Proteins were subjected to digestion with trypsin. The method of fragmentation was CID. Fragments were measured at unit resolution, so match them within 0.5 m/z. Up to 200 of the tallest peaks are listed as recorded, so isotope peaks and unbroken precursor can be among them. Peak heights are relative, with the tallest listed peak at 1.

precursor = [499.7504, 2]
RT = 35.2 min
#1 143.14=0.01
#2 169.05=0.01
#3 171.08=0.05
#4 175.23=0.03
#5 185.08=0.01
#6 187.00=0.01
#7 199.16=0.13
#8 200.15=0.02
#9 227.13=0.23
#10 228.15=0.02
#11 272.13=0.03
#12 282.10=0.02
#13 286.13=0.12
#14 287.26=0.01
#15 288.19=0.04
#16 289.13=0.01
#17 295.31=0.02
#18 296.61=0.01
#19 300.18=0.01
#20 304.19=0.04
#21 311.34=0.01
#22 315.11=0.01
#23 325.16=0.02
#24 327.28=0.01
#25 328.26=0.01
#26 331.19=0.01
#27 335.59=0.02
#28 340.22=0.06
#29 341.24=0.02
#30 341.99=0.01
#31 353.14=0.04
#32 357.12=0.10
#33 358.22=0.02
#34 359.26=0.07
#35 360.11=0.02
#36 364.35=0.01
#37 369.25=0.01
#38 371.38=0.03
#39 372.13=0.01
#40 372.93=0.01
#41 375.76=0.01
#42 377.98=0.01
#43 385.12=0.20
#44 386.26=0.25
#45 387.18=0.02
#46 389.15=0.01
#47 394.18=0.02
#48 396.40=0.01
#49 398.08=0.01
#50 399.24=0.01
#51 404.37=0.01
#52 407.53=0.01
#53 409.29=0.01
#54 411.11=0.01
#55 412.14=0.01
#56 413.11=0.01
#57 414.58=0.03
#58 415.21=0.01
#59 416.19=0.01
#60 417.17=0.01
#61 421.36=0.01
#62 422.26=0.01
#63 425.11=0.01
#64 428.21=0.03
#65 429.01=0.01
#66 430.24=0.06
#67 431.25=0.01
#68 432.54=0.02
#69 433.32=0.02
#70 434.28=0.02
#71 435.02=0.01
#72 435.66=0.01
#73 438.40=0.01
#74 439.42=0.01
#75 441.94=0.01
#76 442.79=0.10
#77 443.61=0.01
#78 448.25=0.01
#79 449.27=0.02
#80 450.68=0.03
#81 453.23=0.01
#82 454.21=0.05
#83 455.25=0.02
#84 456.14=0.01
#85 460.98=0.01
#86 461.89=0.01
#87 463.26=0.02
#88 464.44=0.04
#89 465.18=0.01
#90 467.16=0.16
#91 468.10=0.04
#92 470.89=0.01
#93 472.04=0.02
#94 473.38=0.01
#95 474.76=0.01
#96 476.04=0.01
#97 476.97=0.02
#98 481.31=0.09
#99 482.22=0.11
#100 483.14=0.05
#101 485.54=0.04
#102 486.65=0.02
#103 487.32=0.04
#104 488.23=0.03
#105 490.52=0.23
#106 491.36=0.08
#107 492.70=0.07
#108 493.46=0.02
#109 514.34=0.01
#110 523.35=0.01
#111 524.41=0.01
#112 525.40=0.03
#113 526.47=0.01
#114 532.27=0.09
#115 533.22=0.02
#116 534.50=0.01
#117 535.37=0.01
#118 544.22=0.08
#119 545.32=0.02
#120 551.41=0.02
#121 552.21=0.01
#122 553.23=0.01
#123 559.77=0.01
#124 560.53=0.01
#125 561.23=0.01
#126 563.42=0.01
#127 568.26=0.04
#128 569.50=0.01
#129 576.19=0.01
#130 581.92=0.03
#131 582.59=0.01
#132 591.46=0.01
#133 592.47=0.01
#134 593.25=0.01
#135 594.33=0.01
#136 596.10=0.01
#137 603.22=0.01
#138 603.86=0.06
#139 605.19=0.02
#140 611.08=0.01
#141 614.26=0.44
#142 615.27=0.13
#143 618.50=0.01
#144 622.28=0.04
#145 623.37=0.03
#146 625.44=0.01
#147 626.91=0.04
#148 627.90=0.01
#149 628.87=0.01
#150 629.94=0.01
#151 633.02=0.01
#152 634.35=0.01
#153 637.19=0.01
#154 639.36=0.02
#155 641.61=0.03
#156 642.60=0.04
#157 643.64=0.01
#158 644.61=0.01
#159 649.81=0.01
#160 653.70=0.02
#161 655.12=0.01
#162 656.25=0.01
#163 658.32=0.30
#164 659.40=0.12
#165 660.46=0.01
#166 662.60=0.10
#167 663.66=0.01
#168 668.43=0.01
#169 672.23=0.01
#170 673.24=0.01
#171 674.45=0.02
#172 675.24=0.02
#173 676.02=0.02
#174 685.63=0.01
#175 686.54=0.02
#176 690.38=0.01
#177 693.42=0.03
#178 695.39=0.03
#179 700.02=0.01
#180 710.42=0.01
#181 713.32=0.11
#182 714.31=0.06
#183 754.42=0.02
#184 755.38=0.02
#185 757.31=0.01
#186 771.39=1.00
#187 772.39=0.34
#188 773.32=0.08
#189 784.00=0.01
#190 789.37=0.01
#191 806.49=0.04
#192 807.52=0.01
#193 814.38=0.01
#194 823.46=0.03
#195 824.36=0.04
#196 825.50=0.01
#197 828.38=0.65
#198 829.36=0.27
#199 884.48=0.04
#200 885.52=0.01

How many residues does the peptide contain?
It contains 8 residues.

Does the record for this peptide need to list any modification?
Nope.

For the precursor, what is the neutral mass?
997.486 Da, calculated as (m/z − 1.00728) × 2.

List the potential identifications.
- AVDVFYER, probability 0.99

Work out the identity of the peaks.
175.23 y1 +R
304.19 y2 +E
467.16 y3 +Y
614.26 y4 +F
713.32 y5 +V
828.38 y6 +D
171.08 b2 +AV
286.13 b3 +D
385.12 b4 +V
532.27 b5 +F
824.36 b7 +YE
449.27 y3-H2O
357.12 y5++ or a4
490.52 p-H2O++
468.10 y3 isotope
533.22 b5 isotope
615.27 y4 isotope
714.31 y5 isotope
825.50 b7 isotope
829.36 y6 isotope

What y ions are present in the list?
y1, y2, y3, y4, y5 and y6.

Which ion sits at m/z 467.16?
The peak at m/z 467.16 is assigned to y3, which represents the last 3 residues (YER), charge 1+.

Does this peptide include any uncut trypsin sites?
There are none.

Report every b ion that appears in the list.
b2, b3, b4, b5 and b7.